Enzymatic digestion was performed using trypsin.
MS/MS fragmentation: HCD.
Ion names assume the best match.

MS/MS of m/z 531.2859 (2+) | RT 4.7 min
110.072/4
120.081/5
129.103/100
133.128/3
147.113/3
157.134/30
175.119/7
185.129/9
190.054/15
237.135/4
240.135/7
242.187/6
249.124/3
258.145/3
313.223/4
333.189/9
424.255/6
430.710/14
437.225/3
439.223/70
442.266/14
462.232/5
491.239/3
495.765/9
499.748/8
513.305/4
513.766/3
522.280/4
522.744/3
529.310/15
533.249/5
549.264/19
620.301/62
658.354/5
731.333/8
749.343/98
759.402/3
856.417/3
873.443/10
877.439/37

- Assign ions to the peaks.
  749.343: y7
439.223: y8 2+
620.301: y6
877.439: y8
157.134: a2
549.264: y5
442.266: b4
430.710: y8-NH3 2+
495.765: y9 2+
185.129: b2
333.189: y3
731.333: y7-H2O
175.119: y1
240.135: internal-KE-H2O
242.187: internal-LK
424.255: b4-H2O
462.232: y4
313.223: b3
522.280: precursor-H2O 2+
513.305: b5
258.145: internal-KE

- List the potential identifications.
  {"ALKEASESAR": 0.99}

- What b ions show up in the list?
  b2, b3, b4 and b5.

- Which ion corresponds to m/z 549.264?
  Peak m/z 549.264 -> y5: the last 5 residues (SESAR), charge 1+.